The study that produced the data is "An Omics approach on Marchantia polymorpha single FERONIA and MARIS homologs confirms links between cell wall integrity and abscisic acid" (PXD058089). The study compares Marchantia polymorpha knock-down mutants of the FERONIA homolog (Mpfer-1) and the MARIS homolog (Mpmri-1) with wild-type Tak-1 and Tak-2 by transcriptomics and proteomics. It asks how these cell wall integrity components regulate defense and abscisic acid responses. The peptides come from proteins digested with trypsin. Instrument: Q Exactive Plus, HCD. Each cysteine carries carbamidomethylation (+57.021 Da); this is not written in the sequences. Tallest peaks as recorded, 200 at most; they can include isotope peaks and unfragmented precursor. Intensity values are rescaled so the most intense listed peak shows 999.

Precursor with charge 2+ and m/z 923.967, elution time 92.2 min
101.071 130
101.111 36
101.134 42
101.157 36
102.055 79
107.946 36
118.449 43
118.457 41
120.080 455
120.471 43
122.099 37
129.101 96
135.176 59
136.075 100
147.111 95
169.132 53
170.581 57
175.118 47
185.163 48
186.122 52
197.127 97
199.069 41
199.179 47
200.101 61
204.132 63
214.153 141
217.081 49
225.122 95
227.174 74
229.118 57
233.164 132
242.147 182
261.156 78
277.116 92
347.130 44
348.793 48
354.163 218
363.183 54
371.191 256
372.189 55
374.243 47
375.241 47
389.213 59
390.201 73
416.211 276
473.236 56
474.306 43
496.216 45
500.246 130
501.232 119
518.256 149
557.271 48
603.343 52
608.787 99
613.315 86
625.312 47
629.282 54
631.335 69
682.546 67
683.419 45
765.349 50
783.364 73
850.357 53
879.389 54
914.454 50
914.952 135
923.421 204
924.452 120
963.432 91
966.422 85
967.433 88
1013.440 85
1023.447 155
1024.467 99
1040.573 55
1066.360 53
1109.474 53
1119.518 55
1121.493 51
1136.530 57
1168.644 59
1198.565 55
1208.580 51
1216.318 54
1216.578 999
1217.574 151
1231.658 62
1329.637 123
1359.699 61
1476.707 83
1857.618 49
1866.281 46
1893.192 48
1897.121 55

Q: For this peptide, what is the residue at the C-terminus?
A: Lysine, written K.

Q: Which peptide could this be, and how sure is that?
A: QLEFLPGVLMDSTPN[Deamidated]GK (confident)

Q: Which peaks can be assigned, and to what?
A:
101.071	a1
102.055	E immonium
120.080	F immonium
129.101	y1-18
147.111	y1
186.122	y2-18
204.132	y2
214.153	a2
225.122	b2-17
233.164	internal FL-28
242.147	b2
261.156	internal FL
277.116	internal EF
354.163	b3-17
371.191	b3
372.189	internal LEF-18
390.201	internal LEF
416.211	y4
500.246	b4-18
501.232	b4-17
518.256	b4
603.343	a5
608.787	y12(2+)
631.335	b5
850.357	y8
914.952	precursor-18(2+)
963.432	y9
1119.518	y11
1198.565	y12-18
1216.578	y12
1217.574	y12 M+1
1329.637	y13
1476.707	y14

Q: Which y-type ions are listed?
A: y1, y2, y4, y8, y9, y11, y12, y13 and y14.

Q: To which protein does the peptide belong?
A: Neutral ceramidase (AXG93_3042s1070, A0A176VUQ0), residues 636 to 652.